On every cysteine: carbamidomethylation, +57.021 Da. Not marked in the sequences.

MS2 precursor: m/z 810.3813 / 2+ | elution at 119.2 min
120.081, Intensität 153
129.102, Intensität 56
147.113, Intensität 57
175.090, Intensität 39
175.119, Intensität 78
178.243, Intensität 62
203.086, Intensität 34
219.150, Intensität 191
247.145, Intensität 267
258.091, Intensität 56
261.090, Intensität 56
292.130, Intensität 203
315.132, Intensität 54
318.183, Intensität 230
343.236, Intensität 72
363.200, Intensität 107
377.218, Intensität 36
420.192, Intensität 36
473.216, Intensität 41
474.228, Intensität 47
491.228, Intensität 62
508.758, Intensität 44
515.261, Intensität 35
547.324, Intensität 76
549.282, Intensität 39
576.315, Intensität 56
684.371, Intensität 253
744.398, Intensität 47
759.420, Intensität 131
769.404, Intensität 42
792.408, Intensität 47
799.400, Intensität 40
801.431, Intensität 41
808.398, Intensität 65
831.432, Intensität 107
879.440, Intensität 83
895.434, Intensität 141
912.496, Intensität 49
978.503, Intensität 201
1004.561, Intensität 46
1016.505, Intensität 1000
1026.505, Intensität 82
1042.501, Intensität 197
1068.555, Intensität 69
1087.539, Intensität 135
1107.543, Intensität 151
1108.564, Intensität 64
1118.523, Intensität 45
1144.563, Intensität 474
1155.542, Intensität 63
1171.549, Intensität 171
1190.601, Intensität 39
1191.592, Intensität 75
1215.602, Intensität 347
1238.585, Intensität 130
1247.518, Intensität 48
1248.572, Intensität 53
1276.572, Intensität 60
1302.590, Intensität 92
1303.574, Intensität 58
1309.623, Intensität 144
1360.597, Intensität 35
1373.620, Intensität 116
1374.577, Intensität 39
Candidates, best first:
  VFAMEFSNM[+15.9949]ALTSR (very strong, 98%)
Modifications: oxidation on M9; Precursor mass error: -0.2 ppm; Explained intensity: 37%; Bonds covered: 9 of 13; Observed mass: 1618.748 Da; Order not shown by the fragments: V1-F2, N8-M9, A10-L11, T12-S13
Annotated peaks:
175.119 y1
363.200 y3
547.324 y5
808.398 y7
895.434 y8
1042.501 y9
1171.549 y10
1302.590 y11
1373.620 y12
247.145 b2
318.183 b3
744.398 y7-CH4SO
831.432 y8-CH4SO
978.503 y9-CH4SO
1107.543 y10-CH4SO
1238.585 y11-CH4SO
1309.623 y12-CH4SO
219.150 a2
120.081 immonium F
Likely interfering peptide: SGFIAGAPCPITLCR, 2+, precursor 810.41. Ions: b3 292.130, y4 549.282, y6 759.420, y8 1016.505, y9 1087.539, y10 1144.563, y11 1215.602

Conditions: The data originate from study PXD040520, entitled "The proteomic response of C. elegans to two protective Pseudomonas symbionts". The biological source of the sample is Caenorhabditis elegans. The sample: material: whole body; genotype: wild type; treatment: Pseudomonas lurida MYb11; time: 12 h post L4 (young adult); medium: peptone-free medium plates. The sample was digested using trypsin. Tandem mass spectra were obtained on Orbitrap Fusion Lumos by means of HCD fragmentation.